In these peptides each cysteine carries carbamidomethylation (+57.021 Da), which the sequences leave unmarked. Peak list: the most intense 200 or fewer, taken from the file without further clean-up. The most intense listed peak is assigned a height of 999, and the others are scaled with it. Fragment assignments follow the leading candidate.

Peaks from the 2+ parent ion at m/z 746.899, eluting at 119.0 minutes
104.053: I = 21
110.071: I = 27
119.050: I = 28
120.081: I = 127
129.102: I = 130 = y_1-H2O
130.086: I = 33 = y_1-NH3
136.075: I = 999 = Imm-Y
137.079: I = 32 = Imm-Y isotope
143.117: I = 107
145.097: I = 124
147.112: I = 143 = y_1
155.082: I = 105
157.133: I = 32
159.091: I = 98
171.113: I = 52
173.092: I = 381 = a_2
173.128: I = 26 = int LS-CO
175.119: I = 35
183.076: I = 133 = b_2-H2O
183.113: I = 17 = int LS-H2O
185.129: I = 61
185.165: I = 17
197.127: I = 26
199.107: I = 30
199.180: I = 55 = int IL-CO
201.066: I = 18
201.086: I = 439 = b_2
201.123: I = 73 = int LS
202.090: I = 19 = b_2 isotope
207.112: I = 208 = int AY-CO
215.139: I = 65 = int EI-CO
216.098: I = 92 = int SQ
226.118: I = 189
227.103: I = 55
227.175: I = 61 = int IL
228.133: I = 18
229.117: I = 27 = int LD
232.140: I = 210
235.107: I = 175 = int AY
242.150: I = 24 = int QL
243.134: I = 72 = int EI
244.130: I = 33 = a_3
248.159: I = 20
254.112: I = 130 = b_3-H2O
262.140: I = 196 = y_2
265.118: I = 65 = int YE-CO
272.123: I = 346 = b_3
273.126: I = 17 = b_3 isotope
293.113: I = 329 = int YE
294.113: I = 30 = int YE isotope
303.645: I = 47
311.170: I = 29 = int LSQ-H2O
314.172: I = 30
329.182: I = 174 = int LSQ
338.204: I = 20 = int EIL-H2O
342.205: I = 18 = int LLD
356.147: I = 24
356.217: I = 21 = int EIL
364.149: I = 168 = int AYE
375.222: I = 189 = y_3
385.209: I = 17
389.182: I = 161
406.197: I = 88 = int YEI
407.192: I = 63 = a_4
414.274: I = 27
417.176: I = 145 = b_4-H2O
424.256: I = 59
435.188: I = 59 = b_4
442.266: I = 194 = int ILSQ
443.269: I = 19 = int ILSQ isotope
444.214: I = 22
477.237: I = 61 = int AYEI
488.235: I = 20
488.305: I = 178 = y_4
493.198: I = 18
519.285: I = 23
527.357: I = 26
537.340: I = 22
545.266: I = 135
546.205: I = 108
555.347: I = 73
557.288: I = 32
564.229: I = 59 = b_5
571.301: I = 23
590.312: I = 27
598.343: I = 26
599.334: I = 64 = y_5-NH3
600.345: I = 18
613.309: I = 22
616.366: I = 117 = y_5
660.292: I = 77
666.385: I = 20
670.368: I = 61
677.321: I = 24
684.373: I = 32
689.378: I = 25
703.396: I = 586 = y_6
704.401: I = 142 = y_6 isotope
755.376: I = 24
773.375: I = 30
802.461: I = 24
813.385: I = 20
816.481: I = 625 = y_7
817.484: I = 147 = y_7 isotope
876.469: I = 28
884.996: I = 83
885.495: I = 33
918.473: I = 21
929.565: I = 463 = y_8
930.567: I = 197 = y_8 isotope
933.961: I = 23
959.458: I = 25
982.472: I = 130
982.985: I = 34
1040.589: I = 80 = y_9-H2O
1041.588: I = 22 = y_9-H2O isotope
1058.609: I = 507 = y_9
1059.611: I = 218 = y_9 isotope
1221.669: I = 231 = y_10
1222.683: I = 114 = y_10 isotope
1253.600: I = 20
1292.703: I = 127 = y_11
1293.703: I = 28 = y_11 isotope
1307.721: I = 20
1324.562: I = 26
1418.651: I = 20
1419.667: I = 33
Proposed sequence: EAAYEILSQLLDK
Confidence: 99%
Elemental formula: C67H109N15O23
Calculated mass: 1491.7821 Da
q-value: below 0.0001
Protein match: DUF1700 domain-containing protein (IGS65_000255, A0AAX1K2G3)
Protein's organism: Streptococcus mutans

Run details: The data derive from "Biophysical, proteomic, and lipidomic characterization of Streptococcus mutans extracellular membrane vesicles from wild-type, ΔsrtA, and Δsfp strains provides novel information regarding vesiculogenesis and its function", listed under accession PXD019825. Material from Streptococcus mutans serotype C was analysed. Recorded for this sample: material: cytoplasmic membrane; medium: Terleckyj defined medium; genotype: srtA deletion. Digestion was done with trypsin. The experiment used Q Exactive HF as its mass spectrometer.